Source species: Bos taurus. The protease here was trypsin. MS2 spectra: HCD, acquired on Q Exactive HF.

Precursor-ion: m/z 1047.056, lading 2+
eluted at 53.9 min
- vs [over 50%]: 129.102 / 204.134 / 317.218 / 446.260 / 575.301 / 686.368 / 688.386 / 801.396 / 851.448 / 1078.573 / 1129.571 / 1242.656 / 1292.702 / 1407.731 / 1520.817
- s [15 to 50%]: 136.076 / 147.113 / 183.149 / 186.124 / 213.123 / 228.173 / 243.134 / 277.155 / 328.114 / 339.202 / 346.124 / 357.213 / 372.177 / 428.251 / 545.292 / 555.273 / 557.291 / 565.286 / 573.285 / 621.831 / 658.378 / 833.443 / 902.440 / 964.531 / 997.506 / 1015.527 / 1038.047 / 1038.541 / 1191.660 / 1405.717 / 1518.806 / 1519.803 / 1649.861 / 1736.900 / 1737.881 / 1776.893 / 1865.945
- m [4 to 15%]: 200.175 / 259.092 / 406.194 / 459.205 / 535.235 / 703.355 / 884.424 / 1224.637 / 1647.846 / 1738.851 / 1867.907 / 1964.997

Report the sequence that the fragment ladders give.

Precursor record: m/z 1047.056 | charge 2+ | neutral mass 2092.097 Da.

The y ions, taken from the C-terminus, build up from water plus a proton (19.018):
y1 147.113: +128.095 = K
y2 204.134: +57.021 = G
y3 317.218: +113.084 = L/I
y4 446.260: +129.042 = E
y5 575.301: +129.041 = E
y6 688.386: +113.085 = L/I
y7 851.448: +163.062 = Y
y8 964.531: +113.083 = L/I
y9 1078.573: +114.042 = N
y10 1191.660: +113.087 = L/I
y11 1292.702: +101.042 = T
y12 1407.731: +115.029 = D
y13 1520.817: +113.086 = L/I
y14 1649.861: +129.044 = E
y15 1736.900: +87.039 = S
y16 1865.945: +129.045 = E
y17 1964.997: +99.052 = V
From: last y ion; to: whole peptide (MH+); difference: 128.11 = K

Start at 1.007 (a proton) and follow the b series from the N-terminus:
b2 228.173: +227.166 = perhaps K + V (order unknown)
b3 357.213: +129.040 = E
b5 573.285: +216.072 = perhaps D + T, or E + S (order unknown)
b6 686.368: +113.083 = L/I
b7 801.396: +115.028 = D
b8 902.440: +101.044 = T
b9 1015.527: +113.087 = L/I
b10 1129.571: +114.044 = N
b11 1242.656: +113.085 = L/I
b12 1405.717: +163.061 = Y
b13 1518.806: +113.089 = L/I
b14 1647.846: +129.040 = E
b15 1776.893: +129.047 = E
Subtract the last b ion from the whole peptide (MH+, less water): 298.20 = a stretch of undetermined residues

The match is the peptide KVESEIDTLNIYLEELGK. Its calculated mass is 2092.094 Da. The ladders do not distinguish L from I.

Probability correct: 0.99
Fragment matches:
y1 147.113
y2 204.134
y3 317.218
y4 446.260
y5 575.301
y6 688.386
y7 851.448
y8 964.531
y9 1078.573
y10 1191.660
y11 1292.702
y12 1407.731
y13 1520.817
y14 1649.861
y15 1736.900
y16 1865.945
y17 1964.997
b2 228.173
b3 357.213
b5 573.285
b6 686.368
b7 801.396
b8 902.440
b9 1015.527
b10 1129.571
b10 2+ 565.286
b11 1242.656
b11 2+ 621.831
b12 1405.717
b12 2+ 703.355
b13 1518.806
b14 1647.846
b15 1776.893
y1-H2O 129.102
y2-H2O 186.124
y4-H2O 428.251
y5-H2O 557.291
y7-H2O 833.443
b3-H2O 339.202
b5-H2O 555.273
b11-H2O 1224.637
a2 200.175
a5 545.292
a6 658.378
precursor-H2O 2+ 1038.047
precursor-NH3 2+ 1038.541
EI internal 243.134
EE internal 259.092
IY internal 277.155
ESE-H2O internal 328.114
ESE internal 346.124
LEE internal 372.177
YLE internal 406.194
ESEI internal 459.205
YLEE internal 535.235
imm Y 136.076
b13 iso1 1519.803